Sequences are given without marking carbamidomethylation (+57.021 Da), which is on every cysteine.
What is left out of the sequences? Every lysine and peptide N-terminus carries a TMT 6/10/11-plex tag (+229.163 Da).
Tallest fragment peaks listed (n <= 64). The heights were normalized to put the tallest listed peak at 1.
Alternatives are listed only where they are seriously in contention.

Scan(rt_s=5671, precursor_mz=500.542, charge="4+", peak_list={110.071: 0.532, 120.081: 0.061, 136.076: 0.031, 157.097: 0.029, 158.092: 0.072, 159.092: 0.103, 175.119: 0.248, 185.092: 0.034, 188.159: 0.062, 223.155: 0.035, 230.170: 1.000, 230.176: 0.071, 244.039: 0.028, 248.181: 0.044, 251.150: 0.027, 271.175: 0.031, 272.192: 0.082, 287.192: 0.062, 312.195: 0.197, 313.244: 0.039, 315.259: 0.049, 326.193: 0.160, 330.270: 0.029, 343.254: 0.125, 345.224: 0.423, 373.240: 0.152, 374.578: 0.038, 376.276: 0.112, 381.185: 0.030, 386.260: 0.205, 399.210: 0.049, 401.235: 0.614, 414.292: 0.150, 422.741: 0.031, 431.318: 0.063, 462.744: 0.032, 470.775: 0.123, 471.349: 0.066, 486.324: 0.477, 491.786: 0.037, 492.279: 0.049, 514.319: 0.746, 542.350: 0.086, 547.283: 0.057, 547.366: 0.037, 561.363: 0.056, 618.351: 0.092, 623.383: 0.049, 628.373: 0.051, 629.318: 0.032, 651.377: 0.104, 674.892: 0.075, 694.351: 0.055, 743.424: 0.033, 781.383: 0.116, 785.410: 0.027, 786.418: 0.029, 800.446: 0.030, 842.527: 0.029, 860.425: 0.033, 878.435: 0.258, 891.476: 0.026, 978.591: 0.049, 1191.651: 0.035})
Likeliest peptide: GNIHLKPSFSDGLR - 99%
Modifications: only the fixed ones; Elemental formula: C84[13C]8H149N23[15N]2O24; Matched intensity: 74%; Bonds covered: 11 of 13; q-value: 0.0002; Observed mass: 1998.139 Da; Order not fixed by the main ion series: S10-D11, G12-L13
Peak assignments: 175.119: y1 +R, 345.224: y3 +GL, 547.283: y5 +SD, 694.351: y6 +F, 781.383: y7 +S, 878.435: y8 +P, 618.351: y9++ +K, 674.892: y10++ +L, 743.424: y11++ +H, 287.192: b1 +G, 401.235: b2 +N, 514.319: b3 +I, 651.377: b4 +H, 326.193: b4++, 561.363: b6++ +LK, 374.578: b6+++, 158.092: y1-NH3, 271.175: y2-NH3, 860.425: y8-H2O, 373.240: a2, 486.324: a3, 623.383: a4, 157.097: int. PS-CO, 185.092: int. PS, 223.155: int. IH-CO, 251.150: int. IH, 471.349: int. LK, 542.350: int. KPS, 110.071: imm. H, 120.081: imm. F, 230.170: cleaved tag

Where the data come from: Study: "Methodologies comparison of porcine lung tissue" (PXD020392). The sample was prepared from Sus scrofa domesticus. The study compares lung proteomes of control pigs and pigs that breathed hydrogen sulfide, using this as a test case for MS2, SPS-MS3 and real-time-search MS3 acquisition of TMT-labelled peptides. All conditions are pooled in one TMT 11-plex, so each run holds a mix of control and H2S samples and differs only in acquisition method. Experimental condition: material: lung tissue; tmt mix: control and hydrogen sulfide inhalation lung samples; fraction: fraction 4. Digestion of the proteins employed trypsin. Fragment spectra were generated by HCD and measured on Orbitrap Fusion Lumos.